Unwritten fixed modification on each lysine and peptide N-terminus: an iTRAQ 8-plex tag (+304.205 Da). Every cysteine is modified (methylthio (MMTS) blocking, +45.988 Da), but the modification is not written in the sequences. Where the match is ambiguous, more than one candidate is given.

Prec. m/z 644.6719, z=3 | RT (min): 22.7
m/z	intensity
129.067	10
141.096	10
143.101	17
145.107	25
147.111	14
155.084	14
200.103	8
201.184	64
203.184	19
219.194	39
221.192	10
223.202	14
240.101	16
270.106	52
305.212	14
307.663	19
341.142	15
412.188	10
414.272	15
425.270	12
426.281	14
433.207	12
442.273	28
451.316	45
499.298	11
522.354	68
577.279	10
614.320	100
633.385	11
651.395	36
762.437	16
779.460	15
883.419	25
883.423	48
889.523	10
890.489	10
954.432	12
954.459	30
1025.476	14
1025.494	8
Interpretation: HGDPGDAAQQEAK
Certainty: near certain
PTMs: only the fixed ones
Calculated mass: 1930.9958 Da
Precursor mass error: -1.0 ppm
Explained intensity: 61%
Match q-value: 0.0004
Precursor neutral mass: 1930.994 Da
Peak identities: 200.10 is int. AQ | 270.11 is int. GDP | 305.21 is intact tag | 307.66 is b(3)^2 | 414.27 is a(1) | 433.21 is b(6)-H2O^2 | 442.27 is b(1) | 451.32 is y(1) | 499.30 is b(2) | 522.35 is y(2) | 577.28 is b(9)^2 | 614.32 is b(3) | 633.39 is y(3)-H2O | 651.40 is y(3) | 762.44 is y(4)-NH3 | 779.46 is y(4) | 883.42 is b(6) | 890.49 is y(5)-NH3 | 954.46 is b(7) | 1025.49 is b(8)

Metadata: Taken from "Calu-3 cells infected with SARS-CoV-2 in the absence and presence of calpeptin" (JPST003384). The material is from Homo sapiens. Conditions of this sample: strain: Calu-3; material: cells. The peptides result from digestion with trypsin. MS used: TripleTOF 5600.